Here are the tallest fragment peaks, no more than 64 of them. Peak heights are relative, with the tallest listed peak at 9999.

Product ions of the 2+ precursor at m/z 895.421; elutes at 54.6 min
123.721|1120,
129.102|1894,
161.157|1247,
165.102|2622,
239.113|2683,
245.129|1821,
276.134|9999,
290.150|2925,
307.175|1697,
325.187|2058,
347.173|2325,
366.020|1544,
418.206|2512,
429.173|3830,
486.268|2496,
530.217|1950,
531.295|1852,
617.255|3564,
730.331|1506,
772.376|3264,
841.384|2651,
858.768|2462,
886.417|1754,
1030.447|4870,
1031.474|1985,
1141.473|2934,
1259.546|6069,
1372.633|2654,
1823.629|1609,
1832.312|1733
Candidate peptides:
1. AAFQLTQGDQLSTHTDG: near certain
PTMs: none
Calculated monoisotopic mass: 1788.8279 Da
Explained intensity: 66%
Bonds covered: 8 of 16
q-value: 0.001
Species: Homo sapiens
Order taken from the database: A1-F3, T6-Q7, G8-Q10, H14-G17
Assigned peaks:
429.173  y4
530.217  y5 +T
617.255  y6 +S
730.331  y7 +L
1030.447  y10 +GDQ
1259.546  y12 +TQ
1372.633  y13 +L
290.150  b3 +AAF
418.206  b4 +Q
531.295  b5 +L
841.384  y8-NH3
1141.473  y11-NH3
886.417  p-H2O(2+)
239.113  TH internal
276.134  FQ internal
347.173  AFQ internal

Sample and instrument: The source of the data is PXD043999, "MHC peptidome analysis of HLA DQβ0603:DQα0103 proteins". Sample source (organism): Homo sapiens. Sample details: material: EBV-transformed B cell line, HLA-DQ peptidome. No protease digestion was performed before the peptides were measured. Mass spectrometer Q Exactive, fragmentation HCD.